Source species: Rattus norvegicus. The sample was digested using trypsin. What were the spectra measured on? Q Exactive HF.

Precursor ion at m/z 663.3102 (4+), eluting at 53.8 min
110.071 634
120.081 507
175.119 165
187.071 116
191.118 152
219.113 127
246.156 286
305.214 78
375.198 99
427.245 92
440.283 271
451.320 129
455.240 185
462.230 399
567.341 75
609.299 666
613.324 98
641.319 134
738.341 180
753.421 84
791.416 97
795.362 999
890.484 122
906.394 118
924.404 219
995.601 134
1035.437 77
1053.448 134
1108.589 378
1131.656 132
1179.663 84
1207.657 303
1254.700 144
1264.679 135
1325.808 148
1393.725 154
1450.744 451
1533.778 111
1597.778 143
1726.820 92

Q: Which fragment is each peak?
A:
175.119,y1 +R
246.156,y2 +A
375.198,y3 +E
462.230,y4 +S
609.299,y5 +F
738.341,y6 +E
795.362,y7 +G
924.404,y8 +E
1053.448,y9 +E
1108.589,b6
1207.657,b7 +V
1264.679,b8 +G
1393.725,b9 +E
1450.744,b10 +G
1597.778,b11 +M[+15.9949]
1726.820,b12 +E
906.394,y8-18
1035.437,y9-18
1533.778,b11-64
1179.663,a7
187.071,internal GE
110.071,imm. H
120.081,imm. F
305.214,tag ion

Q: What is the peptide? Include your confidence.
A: [+304.2071]-AFVHWYVGEGM[+15.9949]EEGEFSEAR
Confidence in the match: secure

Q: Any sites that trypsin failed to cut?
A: No missed sites.

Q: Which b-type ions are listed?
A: b6, b7, b8, b9, b10, b11 and b12.

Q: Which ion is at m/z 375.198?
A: m/z 375.198: y3, the last 3 residues (EAR), charge 1+.

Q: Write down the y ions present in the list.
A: y1, y2, y3, y4, y5, y6, y7, y8 and y9.